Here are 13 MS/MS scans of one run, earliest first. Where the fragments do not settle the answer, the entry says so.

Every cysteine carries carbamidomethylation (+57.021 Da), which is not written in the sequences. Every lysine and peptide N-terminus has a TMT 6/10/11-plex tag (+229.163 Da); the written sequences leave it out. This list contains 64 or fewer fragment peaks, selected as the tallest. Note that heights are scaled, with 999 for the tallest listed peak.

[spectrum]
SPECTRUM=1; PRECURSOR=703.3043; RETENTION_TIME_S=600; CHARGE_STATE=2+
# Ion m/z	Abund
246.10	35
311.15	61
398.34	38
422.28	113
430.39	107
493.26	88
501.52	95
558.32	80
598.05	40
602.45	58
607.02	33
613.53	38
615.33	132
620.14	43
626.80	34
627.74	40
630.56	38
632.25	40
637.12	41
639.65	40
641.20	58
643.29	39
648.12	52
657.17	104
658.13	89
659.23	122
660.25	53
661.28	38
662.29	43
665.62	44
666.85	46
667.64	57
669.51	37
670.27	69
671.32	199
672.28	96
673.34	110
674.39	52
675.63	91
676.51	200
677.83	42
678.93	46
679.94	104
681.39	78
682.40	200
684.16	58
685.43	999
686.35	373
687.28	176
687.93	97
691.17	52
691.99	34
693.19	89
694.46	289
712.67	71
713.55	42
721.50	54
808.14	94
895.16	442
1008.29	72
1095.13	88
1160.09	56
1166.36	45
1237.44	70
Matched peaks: none made
Proposed peptide: none found

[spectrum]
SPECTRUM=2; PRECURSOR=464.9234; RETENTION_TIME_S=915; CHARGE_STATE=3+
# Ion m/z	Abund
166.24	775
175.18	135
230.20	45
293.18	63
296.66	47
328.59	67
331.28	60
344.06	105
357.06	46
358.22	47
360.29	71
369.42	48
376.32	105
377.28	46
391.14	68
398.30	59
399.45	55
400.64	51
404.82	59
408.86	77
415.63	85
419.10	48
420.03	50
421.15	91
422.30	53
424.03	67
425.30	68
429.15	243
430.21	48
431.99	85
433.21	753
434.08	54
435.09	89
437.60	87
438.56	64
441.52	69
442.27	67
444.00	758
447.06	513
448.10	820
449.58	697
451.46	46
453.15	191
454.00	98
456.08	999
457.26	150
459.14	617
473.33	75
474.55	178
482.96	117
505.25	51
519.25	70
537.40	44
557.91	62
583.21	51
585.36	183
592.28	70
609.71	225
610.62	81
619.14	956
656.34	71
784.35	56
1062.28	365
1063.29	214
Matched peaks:
175.18	y1+ +R
331.28	y2+ +R
166.24	y2++
369.42	y5++ +QYD
404.82	y6++ +A
344.06	b1+ +N
585.36	b3+ +LQ
656.34	b4+ +A
784.35	b5+ +Q
474.55	b6++ +Y
609.71	b8++ +DR
429.15	y3-NH3+ or a2+
459.14	p-H2O+++
Proposed peptide: NLQAQYDRR
Confidence in the match: confident
Mods: only the fixed ones
Formula: C56[13C]4H98N19[15N]O18
Bonds covered: 7 of 8
Stretches of unproven order: L2-Q3

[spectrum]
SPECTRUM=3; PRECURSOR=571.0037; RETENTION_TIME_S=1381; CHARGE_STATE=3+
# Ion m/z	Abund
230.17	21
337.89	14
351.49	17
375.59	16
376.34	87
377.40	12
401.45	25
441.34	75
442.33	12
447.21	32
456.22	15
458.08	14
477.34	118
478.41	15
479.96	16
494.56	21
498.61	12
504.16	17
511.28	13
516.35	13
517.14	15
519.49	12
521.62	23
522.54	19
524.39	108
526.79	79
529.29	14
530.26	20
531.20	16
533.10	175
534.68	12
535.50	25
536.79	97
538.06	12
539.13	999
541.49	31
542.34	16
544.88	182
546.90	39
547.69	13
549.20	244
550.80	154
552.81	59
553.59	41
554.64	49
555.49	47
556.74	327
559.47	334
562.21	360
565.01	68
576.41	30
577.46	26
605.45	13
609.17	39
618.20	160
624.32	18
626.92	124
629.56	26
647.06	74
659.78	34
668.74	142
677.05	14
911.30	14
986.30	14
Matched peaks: none made
Proposed peptide: not identified

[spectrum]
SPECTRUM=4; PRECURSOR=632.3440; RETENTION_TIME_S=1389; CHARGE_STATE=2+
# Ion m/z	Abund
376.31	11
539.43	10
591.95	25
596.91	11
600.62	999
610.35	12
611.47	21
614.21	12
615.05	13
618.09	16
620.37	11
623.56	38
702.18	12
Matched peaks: none made
Proposed peptide: unassigned

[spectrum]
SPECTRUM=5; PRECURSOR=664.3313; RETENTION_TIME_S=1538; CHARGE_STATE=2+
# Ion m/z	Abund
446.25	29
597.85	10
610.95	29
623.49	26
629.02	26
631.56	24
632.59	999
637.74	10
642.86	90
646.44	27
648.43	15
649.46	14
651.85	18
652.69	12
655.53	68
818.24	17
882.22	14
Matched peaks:
623.49	y5+
446.25	b2+ +TD
655.53	p-H2O++
Proposed peptide: TDCVM[Oxidation]ISTR
Confidence in the match: probable
Mods: oxidation on M5
Formula: C50[13C]4H95N14[15N]O19S2
Bonds covered: 2 of 8
Stretches of unproven order: T1-D2, C3-V4, M5-R9

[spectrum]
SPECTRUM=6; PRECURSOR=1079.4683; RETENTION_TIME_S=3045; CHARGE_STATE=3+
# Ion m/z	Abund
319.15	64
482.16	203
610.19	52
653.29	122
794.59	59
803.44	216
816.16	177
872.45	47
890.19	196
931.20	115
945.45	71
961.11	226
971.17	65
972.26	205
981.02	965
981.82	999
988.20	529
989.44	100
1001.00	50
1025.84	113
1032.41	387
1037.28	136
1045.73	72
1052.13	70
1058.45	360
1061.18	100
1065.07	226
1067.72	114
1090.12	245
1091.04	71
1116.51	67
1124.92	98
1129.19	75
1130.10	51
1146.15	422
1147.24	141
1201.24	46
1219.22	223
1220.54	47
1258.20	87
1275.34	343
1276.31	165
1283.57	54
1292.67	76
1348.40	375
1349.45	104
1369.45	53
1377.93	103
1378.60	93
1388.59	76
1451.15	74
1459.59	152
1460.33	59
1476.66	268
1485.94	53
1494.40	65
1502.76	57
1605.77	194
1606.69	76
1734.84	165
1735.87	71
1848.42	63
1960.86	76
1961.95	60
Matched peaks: none made
Proposed peptide: unidentified

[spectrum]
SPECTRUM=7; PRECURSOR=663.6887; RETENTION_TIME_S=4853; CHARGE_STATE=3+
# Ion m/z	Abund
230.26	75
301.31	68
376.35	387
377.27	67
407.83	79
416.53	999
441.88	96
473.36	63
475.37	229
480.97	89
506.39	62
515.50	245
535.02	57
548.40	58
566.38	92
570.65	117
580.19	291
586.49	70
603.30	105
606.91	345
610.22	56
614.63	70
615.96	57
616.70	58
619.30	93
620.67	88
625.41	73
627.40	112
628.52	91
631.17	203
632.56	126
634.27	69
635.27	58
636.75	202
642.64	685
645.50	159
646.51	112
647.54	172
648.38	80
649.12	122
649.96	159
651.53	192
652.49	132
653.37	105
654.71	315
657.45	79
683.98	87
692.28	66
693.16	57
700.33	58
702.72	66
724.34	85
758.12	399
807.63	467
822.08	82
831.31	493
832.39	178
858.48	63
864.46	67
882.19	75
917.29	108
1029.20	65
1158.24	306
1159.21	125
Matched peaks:
376.35	y1+ +K
475.37	y2+ +V
831.31	y5+ +PQM
416.53	y5++
480.97	y6++ +E
301.31	b1+ +A
566.38	b4+ +PPA
441.88	b8++
515.50	b9++ +F
580.19	b10++ +E
758.12	b13++ +PQM
807.63	b14++ +V
548.40	b4-H2O+
864.46	b8-H2O+
506.39	b9-H2O++
570.65	b10-H2O++
619.30	b11-H2O++
625.41	a5+
377.27	y1+ isotope
832.39	y5+ isotope
Proposed peptide: APPASGDGFEPQMVK
Confidence in the match: probable
Mods: only the fixed ones
Formula: C83[13C]8H143N19[15N]2O26S
Bonds covered: 7 of 14
Stretches of unproven order: P2-A4, S5-G8, P11-M13

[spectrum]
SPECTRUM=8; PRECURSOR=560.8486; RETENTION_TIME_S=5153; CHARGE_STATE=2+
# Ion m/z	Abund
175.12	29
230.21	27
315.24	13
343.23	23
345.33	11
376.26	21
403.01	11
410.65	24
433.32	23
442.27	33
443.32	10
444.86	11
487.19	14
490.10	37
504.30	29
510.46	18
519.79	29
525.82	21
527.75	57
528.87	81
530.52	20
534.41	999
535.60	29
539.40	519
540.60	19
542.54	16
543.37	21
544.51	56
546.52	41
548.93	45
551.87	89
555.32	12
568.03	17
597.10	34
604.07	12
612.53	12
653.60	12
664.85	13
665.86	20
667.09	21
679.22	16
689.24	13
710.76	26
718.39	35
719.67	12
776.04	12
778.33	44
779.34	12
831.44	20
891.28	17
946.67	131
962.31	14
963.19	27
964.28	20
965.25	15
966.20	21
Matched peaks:
175.12	y1+ +R
778.33	y6+
343.23	b1+ +I
442.27	b2+ +V
718.39	b4+ +IY
831.44	b5+ +I
946.67	b6+ +D
551.87	p-H2O++
443.32	b2+ isotope
779.34	y6+ isotope
Proposed peptide: IVIYIDR
Confidence in the match: possible
Competing matches: LVLYIDR (unlikely)
The I/L forms fit the peaks equally well.

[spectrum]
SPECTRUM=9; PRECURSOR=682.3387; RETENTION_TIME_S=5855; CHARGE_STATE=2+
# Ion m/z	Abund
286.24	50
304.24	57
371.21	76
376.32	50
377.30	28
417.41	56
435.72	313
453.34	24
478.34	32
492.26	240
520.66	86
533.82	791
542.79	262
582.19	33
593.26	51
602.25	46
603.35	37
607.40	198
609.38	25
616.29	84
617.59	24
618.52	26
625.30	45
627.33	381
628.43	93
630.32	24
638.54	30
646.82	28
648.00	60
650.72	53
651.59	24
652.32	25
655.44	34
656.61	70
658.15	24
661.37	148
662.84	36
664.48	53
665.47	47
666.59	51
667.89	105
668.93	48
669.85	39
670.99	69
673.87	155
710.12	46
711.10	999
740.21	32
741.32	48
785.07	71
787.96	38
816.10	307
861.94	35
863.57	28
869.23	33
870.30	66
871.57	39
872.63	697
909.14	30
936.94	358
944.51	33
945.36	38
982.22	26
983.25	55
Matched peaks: none made
Proposed peptide: unassigned

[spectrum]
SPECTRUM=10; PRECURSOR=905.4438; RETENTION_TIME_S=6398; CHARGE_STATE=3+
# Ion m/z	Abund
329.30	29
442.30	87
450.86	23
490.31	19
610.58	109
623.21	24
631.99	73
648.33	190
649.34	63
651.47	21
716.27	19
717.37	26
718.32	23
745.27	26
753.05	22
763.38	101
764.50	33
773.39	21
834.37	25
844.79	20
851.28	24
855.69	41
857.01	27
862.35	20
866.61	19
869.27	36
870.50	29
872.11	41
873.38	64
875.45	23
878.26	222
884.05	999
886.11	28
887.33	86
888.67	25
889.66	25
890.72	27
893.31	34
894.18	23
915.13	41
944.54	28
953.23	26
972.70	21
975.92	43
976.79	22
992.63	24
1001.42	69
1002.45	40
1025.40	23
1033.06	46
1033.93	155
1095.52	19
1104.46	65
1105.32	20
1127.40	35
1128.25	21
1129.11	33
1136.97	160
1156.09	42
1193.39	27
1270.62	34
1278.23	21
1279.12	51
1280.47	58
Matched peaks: none made
Proposed peptide: no peptide assigned

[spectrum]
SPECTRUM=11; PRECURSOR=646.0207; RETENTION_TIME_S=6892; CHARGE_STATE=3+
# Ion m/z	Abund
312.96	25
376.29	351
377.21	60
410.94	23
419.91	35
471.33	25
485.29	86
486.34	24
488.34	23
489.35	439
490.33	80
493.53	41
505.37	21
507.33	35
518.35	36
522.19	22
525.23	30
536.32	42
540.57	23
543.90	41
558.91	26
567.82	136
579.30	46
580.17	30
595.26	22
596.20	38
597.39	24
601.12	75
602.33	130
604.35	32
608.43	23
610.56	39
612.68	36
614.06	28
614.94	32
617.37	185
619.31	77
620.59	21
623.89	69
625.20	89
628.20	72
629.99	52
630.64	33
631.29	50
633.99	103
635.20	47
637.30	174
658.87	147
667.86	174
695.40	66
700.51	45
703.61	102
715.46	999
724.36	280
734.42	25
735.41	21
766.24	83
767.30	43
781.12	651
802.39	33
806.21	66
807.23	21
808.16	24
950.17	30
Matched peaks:
376.29	y1+ +K
489.35	y2+ +L
703.61	y4+ +TL
734.42	b5+
567.82	b9++
617.37	b10++ +V
667.86	b11++ +T
724.36	b12++ +L
781.12	b13++ +L
658.87	b11-H2O++
715.46	b12-H2O++
602.33	y3+ or y9++
377.21	y1+ isotope
490.33	y2+ isotope
Proposed peptide: ASGCEGEDVVTLLK
Confidence in the match: probable
Mods: only the fixed ones
Formula: C77[13C]8H144N18[15N]2O28S
Bonds covered: 6 of 13
Stretches of unproven order: A1-E5, G6-V9

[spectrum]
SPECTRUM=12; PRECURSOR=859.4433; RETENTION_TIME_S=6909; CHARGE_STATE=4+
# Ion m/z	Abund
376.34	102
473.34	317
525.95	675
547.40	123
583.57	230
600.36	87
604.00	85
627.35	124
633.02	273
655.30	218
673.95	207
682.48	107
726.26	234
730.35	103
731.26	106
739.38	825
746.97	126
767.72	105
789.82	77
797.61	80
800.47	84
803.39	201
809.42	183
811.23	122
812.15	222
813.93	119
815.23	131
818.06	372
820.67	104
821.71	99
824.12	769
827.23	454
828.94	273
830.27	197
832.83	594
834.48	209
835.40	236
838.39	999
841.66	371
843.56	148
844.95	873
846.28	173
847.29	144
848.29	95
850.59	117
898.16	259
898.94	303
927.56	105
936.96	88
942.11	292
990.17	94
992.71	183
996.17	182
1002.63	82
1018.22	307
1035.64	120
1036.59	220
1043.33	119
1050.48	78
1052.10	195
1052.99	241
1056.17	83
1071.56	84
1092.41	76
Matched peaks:
376.34	y1+ +K
473.34	y2+ +P
627.35	y4+ +PG
1050.48	y8+
525.95	y8++
583.57	y9++ +D
633.02	y10++ +V
789.82	y13++ +QSV
898.94	y15++ +GC
942.11	y16++ +S
992.71	y17++ +T
1071.56	y19++ +AS
655.30	b4+
820.67	b14++
Proposed peptide: CPPAPEDPLSASTSGCQSVVDPGLRPGPK
Confidence in the match: confident
Mods: only the fixed ones
Formula: C141[13C]8H242N38[15N]2O48S2
Bonds covered: 12 of 28
Stretches of unproven order: C1-A4, P5-S10, A11-S12, G15-C16, Q17-V19, P22-R25, P26-G27

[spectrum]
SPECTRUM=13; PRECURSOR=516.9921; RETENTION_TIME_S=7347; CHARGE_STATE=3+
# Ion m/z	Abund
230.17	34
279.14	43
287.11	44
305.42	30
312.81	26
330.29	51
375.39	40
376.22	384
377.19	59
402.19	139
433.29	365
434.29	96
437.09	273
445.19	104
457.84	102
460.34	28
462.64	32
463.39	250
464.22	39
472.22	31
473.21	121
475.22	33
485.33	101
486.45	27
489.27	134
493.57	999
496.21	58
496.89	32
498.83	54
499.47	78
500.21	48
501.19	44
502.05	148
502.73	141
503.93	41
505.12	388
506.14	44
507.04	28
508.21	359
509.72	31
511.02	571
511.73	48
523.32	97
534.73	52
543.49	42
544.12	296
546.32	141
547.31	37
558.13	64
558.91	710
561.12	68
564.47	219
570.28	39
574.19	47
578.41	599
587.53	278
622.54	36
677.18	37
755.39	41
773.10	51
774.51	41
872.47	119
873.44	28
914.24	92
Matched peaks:
376.22	y1+ +K
463.39	y2+ +S
564.47	y3+ +T
489.27	y7++
460.34	b2+ +TE
872.47	b6+
493.57	b7++ +L
544.12	b8++ +T
587.53	b9++ +S
546.32	y3-H2O+
578.41	b9-H2O++
437.09	b6++ or y6-NH3++
445.19	y6++ or y2-H2O+
511.02	p-H2O+++
377.19	y1+ isotope
464.22	y2+ isotope
873.44	b6+ isotope
Proposed peptide: TEISLVLTSK
Confidence in the match: confident
Mods: only the fixed ones
Formula: C64[13C]8H127N13[15N]2O21
Bonds covered: 6 of 9
Stretches of unproven order: T1-E2, S4-V6

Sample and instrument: The sample originates from Homo sapiens. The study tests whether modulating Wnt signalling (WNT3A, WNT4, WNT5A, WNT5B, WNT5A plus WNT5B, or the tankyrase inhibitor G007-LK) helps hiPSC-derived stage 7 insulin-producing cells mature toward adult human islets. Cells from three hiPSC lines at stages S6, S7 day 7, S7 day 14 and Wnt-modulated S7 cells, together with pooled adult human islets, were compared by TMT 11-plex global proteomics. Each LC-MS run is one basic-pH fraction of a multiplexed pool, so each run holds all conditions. The protease used was trypsin. Run on Orbitrap Fusion, fragmented with CID. Fragment m/z values are accurate only to about 0.5.